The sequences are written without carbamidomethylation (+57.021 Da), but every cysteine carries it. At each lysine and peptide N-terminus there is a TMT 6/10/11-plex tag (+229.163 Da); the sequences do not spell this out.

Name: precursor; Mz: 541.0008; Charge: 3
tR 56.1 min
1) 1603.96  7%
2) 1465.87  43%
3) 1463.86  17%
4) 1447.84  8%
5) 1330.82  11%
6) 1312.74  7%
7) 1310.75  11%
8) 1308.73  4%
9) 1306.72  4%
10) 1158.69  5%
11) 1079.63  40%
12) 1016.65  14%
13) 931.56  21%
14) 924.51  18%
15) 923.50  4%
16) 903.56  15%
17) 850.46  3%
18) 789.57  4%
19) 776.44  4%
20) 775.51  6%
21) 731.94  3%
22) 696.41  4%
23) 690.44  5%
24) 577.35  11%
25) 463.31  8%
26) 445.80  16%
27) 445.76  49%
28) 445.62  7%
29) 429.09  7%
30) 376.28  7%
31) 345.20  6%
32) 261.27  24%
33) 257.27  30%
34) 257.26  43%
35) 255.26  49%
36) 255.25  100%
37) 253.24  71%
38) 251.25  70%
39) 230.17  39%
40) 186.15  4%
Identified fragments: 230.17 = cleaved tag; 931.56 = b4; 903.56 = a4; 577.35 = y3; 463.31 = y2; 376.28 = y1; 775.51 = a3; 345.20 = b1; 690.44 = y4; 1158.69 = b6
Leading candidate: DKTQINSK [fairly confident]
PTMs: only the fixed ones
Matched intensity: 16%
Cleavages seen: 5 of 7
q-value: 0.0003
Neutral mass: 1619.981 Da
Residues the ladder does not order: K2-Q4

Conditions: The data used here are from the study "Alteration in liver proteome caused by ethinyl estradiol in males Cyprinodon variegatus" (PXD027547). Sample origin: Cyprinodon variegatus. The protease used was trypsin. The peptides were measured on LTQ Orbitrap Elite.